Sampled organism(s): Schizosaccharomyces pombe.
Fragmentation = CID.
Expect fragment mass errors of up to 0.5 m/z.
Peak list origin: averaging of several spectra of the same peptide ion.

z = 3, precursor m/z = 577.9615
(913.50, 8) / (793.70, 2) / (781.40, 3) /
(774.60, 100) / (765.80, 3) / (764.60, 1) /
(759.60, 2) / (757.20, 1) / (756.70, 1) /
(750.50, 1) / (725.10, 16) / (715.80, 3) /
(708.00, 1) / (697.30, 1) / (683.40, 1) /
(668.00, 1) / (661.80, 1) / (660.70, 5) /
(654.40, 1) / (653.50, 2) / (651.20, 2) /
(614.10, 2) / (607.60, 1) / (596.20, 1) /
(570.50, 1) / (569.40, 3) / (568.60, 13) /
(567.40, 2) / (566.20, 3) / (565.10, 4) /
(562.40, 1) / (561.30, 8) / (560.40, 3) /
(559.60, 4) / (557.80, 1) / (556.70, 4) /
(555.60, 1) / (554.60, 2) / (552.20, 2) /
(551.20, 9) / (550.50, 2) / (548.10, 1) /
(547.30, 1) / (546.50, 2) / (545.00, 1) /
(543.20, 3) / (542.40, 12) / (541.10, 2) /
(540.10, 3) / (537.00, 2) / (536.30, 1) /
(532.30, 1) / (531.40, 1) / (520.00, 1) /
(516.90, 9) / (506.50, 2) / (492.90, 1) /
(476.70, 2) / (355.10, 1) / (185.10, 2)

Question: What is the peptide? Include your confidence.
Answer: AIVEEHSGQQFPVYK
Confidence in the match: 0.99

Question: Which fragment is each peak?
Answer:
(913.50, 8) [unassigned] / (793.70, 2) [unassigned] / (781.40, 3) [y6] /
(774.60, 100) [y13++] / (765.80, 3) [unassigned] / (764.60, 1) [unassigned] /
(759.60, 2) [unassigned] / (757.20, 1) [unassigned] / (756.70, 1) [unassigned] /
(750.50, 1) [unassigned] / (725.10, 16) [y12++] / (715.80, 3) [unassigned] /
(708.00, 1) [unassigned] / (697.30, 1) [unassigned] / (683.40, 1) [unassigned] /
(668.00, 1) [unassigned] / (661.80, 1) [unassigned] / (660.70, 5) [y11++] /
(654.40, 1) [unassigned] / (653.50, 2) [unassigned] / (651.20, 2) [unassigned] /
(614.10, 2) [b11++] / (607.60, 1) [unassigned] / (596.20, 1) [unassigned] /
(570.50, 1) [unassigned] / (569.40, 3) [unassigned] / (568.60, 13) [unassigned] /
(567.40, 2) [unassigned] / (566.20, 3) [unassigned] / (565.10, 4) [unassigned] /
(562.40, 1) [unassigned] / (561.30, 8) [unassigned] / (560.40, 3) [unassigned] /
(559.60, 4) [unassigned] / (557.80, 1) [unassigned] / (556.70, 4) [unassigned] /
(555.60, 1) [unassigned] / (554.60, 2) [y14+++] / (552.20, 2) [unassigned] /
(551.20, 9) [unassigned] / (550.50, 2) [unassigned] / (548.10, 1) [unassigned] /
(547.30, 1) [unassigned] / (546.50, 2) [unassigned] / (545.00, 1) [unassigned] /
(543.20, 3) [unassigned] / (542.40, 12) [b5] / (541.10, 2) [unassigned] /
(540.10, 3) [unassigned] / (537.00, 2) [unassigned] / (536.30, 1) [unassigned] /
(532.30, 1) [unassigned] / (531.40, 1) [unassigned] / (520.00, 1) [unassigned] /
(516.90, 9) [y13+++] / (506.50, 2) [y4] / (492.90, 1) [unassigned] /
(476.70, 2) [unassigned] / (355.10, 1) [unassigned] / (185.10, 2) [unassigned]

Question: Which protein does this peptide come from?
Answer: Serine/threonine-protein kinase srk1 (srk1, O94547), residues 105 to 119.

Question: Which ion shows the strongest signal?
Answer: Ion y13++ is the peak at m/z 774.60: the last 13 residues (VEEHSGQQFPVYK), charge 2+.